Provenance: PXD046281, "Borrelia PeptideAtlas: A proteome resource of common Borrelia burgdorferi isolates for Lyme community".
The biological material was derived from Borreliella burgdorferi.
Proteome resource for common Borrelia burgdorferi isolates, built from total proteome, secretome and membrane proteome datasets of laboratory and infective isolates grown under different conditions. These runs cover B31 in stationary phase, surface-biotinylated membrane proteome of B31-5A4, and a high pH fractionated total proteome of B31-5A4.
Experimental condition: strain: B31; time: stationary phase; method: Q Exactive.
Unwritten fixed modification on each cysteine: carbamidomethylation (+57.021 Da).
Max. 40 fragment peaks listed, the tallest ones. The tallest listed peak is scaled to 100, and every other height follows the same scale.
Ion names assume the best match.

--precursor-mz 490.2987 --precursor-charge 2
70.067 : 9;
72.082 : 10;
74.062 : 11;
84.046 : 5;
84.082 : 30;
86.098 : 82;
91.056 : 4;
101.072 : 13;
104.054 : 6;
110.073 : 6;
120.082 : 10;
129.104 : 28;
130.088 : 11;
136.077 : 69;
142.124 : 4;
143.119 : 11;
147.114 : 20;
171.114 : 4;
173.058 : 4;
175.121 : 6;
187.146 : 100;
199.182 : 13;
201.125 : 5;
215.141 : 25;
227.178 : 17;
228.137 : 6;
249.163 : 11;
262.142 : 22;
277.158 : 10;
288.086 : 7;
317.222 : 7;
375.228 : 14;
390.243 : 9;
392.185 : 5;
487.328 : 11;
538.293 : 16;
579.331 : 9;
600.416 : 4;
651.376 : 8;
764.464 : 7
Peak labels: 147.114 y(1) +K, 375.228 y(3) +N[Deamidated]I, 538.293 y(4) +Y, 651.376 y(5) +L, 390.243 y(6)²⁺ +K, 201.125 b(2) +LS, 129.104 y(1)-H2O, 130.088 y(1)-NH3, 392.185 internal LYN[Deamidated], 84.082 imm. K-NH3, 86.098 imm. L/I, 136.077 imm. Y
What it could be:
1. LSKLYN[Deamidated]IK, probability 0.95
Elemental formula: C46H78N10O13; Precursor error: +8.0 ppm; Bonds covered: 5 of 7; Residues the ladder does not order: L1-S2, N6-I7